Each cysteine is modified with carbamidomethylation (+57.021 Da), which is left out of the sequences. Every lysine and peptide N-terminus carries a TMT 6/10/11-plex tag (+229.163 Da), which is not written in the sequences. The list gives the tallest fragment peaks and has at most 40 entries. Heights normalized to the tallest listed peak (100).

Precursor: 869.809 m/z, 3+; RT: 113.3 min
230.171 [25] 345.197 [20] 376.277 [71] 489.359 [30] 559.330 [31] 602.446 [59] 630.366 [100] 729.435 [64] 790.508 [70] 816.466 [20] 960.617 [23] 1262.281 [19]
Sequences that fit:
  DITAVSNNAGVDNFGLGMLLK (confidence 0.99)
Modified residues: only the fixed ones
Elemental formula: C109[13C]8H193N27[15N]2O35S
Share of listed intensity explained: 96%
Backbone bonds with an ion: 10 of 20
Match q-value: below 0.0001
From protein: Succinyl-CoA:3-ketoacid-coenzyme A transferase (oxct1b, Q08CC2)
Measured neutral mass: 2606.405 Da
Order not fixed by the main ion series: I2-T3, N7-F14, G15-L16, G17-M18
Interpreted peaks: 230.17: whole tag | 345.20: b1 | 376.28: y1 | 489.36: y2 | 559.33: b3 | 602.45: y3 | 630.37: b4 | 729.44: b5 | 790.51: y5 | 816.47: b6 | 960.62: y7

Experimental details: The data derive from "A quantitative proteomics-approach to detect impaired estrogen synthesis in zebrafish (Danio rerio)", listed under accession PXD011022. In terms of species, the sample is from Danio rerio. Sample conditions: material: testis; time: 21 days exposure. Proteins were digested with trypsin. Spectra from Q Exactive.